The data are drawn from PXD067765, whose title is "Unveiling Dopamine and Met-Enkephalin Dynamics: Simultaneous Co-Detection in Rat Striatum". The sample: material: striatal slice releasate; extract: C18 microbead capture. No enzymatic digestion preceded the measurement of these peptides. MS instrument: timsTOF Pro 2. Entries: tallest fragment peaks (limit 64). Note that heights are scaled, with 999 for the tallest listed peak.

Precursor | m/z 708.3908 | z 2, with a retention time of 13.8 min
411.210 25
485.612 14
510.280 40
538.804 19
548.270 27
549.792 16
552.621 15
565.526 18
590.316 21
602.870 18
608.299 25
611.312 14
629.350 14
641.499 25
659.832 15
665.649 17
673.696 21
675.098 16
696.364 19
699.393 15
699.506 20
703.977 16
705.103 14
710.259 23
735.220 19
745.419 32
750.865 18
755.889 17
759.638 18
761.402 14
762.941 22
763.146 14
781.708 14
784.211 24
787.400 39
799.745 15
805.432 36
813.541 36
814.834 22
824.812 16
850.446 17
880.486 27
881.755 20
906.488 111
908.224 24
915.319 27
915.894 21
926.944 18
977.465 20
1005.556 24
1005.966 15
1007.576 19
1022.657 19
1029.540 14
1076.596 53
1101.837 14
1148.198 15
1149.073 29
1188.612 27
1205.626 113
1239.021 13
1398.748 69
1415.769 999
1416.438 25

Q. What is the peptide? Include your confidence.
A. PIEAVTSKTSNIR
Match confidence: 99%

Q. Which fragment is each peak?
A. b4 = 411.210 | b5 = 510.280 | y10 2+ = 538.804 | y5 = 590.316 | b6 = 611.312 | precursor-H2O 2+ = 699.393 | y7-H2O = 787.400 | y7 = 805.432 | y8 = 906.488 | y9 = 1005.556 | y10 = 1076.596 | y11-NH3 = 1188.612 | y11 = 1205.626 | precursor = 1415.769

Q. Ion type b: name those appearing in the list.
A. b4, b5 and b6.

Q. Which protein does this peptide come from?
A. Src substrate cortactin (Cttn, Q66HL2), residues 302 to 314; the same sequence is also encoded elsewhere (other genes: 1).

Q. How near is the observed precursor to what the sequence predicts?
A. Since the calculated m/z is 708.3963, the error works out to -7.7 ppm.